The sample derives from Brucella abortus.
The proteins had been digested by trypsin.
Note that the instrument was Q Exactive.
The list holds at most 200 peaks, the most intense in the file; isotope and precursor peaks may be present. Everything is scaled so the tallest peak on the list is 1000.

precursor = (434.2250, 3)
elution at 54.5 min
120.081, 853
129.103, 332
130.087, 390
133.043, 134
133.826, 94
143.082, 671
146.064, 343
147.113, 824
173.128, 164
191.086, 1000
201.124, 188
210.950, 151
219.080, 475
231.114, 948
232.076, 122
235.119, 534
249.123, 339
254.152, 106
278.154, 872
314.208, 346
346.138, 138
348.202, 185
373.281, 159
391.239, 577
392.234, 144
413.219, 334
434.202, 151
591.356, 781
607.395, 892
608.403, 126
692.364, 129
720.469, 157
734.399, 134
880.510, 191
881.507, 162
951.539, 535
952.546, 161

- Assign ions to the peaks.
  129.103 y1-H2O; 130.087 y1-NH3; 133.043 imm C(cam); 147.113 y1; 191.086 a2; 219.080 b2; 348.202 internal-LPH; 373.281 y3; 607.395 y5; 608.403 y5 13C; 720.469 y6; 880.510 y7; 881.507 y7 13C; 951.539 y8; 952.546 y8 13C

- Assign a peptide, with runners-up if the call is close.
  MSMAC(+57.02)LPHLLK, secure

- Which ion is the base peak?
  m/z: 191.086 | Ion: a2 | Description: the first 2 residues (MS), charge 1+, minus CO

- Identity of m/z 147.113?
  The peak at m/z 147.113 is assigned to y1, which represents the last residue (K), charge 1+.

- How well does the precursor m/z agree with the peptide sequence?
  Compared with the calculated m/z (434.2240), the error amounts to +2.3 ppm.